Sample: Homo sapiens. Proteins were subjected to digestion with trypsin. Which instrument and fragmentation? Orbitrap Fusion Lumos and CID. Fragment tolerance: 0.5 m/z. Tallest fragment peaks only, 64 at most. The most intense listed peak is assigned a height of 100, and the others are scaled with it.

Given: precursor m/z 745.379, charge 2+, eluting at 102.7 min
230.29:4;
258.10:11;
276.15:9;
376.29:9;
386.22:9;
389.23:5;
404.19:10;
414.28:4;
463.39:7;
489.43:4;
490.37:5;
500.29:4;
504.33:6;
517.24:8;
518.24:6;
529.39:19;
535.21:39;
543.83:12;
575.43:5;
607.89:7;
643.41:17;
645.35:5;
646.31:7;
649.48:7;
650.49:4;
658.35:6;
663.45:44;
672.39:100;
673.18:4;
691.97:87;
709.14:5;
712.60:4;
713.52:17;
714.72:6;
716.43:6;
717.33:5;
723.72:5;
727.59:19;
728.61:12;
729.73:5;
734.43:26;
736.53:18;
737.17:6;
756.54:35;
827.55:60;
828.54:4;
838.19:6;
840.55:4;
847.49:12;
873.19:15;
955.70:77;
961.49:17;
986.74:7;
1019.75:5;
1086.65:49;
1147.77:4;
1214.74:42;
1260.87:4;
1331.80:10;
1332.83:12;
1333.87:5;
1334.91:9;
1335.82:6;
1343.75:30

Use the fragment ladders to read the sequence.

The neutral mass is 1488.743 Da for the 2+ precursor at m/z 745.379.

y ladder (C-terminus first), start = water + proton (19.018):
y2 276.15: +257.13 = possibly A + W, or C(+57.02) + P, or E + Q, or R + T (order not shown)
y3 404.19: +128.04 = Q
y4 535.21: +131.02 = M
y5 663.45: +128.24 = Q
y6 734.43: +70.98 = A
y7 847.49: +113.06 = L/I
y8 961.49: +114.00 = N
Subtracting the last y ion from MH+: 528.26 = possibly L/I + W, after taking off the terminal +229.16 (order not shown)

b series | from N-terminus | start H+ (1.007):
b ion 529.39: +528.38 = possibly L/I + W, after taking off the terminal +229.16 (order not shown)
b ion 643.41: +114.02 = N
b ion 756.54: +113.13 = L/I
b ion 827.55: +71.01 = A
b ion 955.70: +128.15 = Q
b ion 1086.65: +130.95 = M
b ion 1214.74: +128.09 = Q
b ion 1343.75: +129.01 = E
How far from the last b ion to MH+ minus water? 127.99 = Q

These steps get as far as [gap 528.38]NLAQMQEQ, leaving the gaps open. L is written for L/I.

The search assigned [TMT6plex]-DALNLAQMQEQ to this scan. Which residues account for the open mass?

[TMT6plex]-DAL weighs 528.311, for the gap of 528.38.
Whole peptide: calculated 1488.745 Da, measured 1488.743.

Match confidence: 99%
Peaks accounted for:
- 955.70: b7
- 827.55: b6
- 1086.65: b8
- 663.45: y5
- 1214.74: b9
- 535.21: y4
- 756.54: b5
- 1343.75: b10
- 734.43: y6
- 529.39: b3
- 736.53: prec-H2O(2+)
- 643.41: b4
- 961.49: y8
- 847.49: y7
- 258.10: y2-H2O
- 404.19: y3
- 386.22: y3-H2O
- 276.15: y2
- 517.24: y4-H2O
- 646.31: y5-NH3
- 716.43: y6-H2O
- 645.35: y5-H2O
- 828.54: b6 13C